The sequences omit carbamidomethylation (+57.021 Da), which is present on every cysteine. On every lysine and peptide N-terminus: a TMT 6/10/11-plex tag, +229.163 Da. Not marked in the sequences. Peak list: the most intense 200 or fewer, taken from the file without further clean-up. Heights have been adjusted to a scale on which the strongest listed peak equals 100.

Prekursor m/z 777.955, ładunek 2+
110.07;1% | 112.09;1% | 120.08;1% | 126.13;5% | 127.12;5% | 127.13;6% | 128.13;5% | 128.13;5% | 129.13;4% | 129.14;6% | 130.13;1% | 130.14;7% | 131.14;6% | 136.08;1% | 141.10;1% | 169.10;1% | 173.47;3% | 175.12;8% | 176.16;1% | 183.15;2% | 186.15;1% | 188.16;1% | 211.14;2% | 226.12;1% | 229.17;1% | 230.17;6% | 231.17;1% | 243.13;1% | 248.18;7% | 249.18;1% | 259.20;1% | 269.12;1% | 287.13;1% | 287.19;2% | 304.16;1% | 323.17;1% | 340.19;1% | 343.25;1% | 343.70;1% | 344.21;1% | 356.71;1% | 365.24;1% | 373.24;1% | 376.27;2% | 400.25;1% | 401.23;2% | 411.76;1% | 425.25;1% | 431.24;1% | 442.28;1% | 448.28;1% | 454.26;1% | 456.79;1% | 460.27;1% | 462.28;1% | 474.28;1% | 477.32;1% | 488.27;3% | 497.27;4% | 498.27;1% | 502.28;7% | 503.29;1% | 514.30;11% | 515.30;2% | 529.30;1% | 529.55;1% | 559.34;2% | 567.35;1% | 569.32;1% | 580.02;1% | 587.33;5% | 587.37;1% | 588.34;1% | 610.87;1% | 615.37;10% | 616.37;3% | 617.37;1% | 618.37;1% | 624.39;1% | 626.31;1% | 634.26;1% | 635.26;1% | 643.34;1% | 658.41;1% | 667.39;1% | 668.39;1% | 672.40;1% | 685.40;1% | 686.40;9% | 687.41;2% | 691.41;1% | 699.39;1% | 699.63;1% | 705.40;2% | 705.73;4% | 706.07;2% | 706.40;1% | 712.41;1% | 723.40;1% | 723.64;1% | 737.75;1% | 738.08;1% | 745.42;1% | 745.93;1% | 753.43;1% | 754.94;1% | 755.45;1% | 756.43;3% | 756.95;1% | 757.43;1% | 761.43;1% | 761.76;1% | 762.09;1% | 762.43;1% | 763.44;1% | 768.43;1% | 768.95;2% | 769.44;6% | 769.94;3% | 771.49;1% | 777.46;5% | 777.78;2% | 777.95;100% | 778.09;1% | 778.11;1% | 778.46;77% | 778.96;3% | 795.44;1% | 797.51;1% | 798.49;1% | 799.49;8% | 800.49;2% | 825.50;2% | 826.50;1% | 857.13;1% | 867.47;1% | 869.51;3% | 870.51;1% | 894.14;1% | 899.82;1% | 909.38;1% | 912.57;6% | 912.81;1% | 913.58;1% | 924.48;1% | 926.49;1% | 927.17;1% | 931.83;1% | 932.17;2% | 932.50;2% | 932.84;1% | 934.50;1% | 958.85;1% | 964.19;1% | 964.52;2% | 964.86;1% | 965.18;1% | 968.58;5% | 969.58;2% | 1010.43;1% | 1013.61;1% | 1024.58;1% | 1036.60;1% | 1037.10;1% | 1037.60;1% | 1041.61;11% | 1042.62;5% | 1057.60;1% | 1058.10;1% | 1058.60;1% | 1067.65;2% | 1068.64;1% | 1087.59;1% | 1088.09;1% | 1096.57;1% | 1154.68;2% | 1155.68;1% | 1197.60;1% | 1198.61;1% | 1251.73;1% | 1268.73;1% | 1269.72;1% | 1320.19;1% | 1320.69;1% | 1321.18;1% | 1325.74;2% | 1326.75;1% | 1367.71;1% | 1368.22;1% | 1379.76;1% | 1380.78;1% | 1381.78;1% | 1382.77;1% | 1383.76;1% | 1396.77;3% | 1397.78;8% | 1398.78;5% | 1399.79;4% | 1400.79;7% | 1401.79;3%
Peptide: GNSVVILEPLER (prob. 99%)
Modified residues: only the fixed ones
Chemical formula: C66[13C]4H120N17[15N]O21
Calculated monoisotopic mass: 1553.8980 Da
Intensity explained: 70%
Bond coverage: 10 of 11
Source protein: Small nuclear ribonucleoprotein G (CTHT_0074540, G0SI53)
Position in protein: 63-74
Neutral mass: 1553.895 Da
Ion assignments: 112.09 imm R-NH3 | 126.13 tag reporter | 127.12 tag reporter | 127.13 tag reporter | 128.13 tag reporter | 128.13 tag reporter | 129.13 tag reporter | 129.14 tag reporter | 130.13 tag reporter | 130.14 tag reporter | 131.14 tag reporter | 175.12 y1 | 183.15 int PL-CO | 211.14 int PL | 230.17 intact tag | 231.17 intact tag isotope | 243.13 int LE | 259.20 a1 | 287.13 y2-NH3 | 287.19 b1 | 304.16 y2 | 340.19 int LEP | 373.24 a2 | 401.23 b2 | 460.27 a3 | 488.27 b3 | 497.27 y4-NH3 | 498.27 y4-NH3 isotope | 514.30 y4 | 515.30 y4 isotope | 559.34 a4 | 569.32 b4-H2O | 587.33 b4 | 588.34 b4 isotope | 626.31 y5-NH3 | 643.34 y5 | 658.41 a5 | 686.40 b5 | 687.41 b5 isotope | 756.43 y6 | 757.43 y6 isotope | 768.95 precursor-H2O++ | 769.44 precursor-NH3++ | 769.94 precursor-NH3++ isotope | 771.49 a6 | 777.95 precursor++ | 778.46 precursor++ isotope | 778.96 precursor++ 2nd isotope | 799.49 b6 | 800.49 b6 isotope | 869.51 y7 | 870.51 y7 isotope | 912.57 b7 | 913.58 b7 isotope | 968.58 y8 | 969.58 y8 isotope | 1013.61 a8 | 1024.58 b8-NH3 | 1041.61 b8 | 1042.62 b8 isotope | 1067.65 y9 | 1154.68 y10 | 1155.68 y10 isotope | 1268.73 y11 | 1269.72 y11 isotope | 1380.78 b11 | 1381.78 b11 isotope

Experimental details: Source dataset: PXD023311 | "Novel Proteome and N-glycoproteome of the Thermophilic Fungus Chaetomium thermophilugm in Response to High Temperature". Material from Thermochaetoides thermophila was analysed. Recorded for this sample: strain: CGMCC 3.17990; material: mycelium; medium: CCM medium; time: 3 days growth; temperature: 30, 50 and 55 °C mixed in one TMT set; fraction: 16. Enzymatic digestion was performed using trypsin. Instrument used: Q Exactive Plus. Fragmentation used: HCD.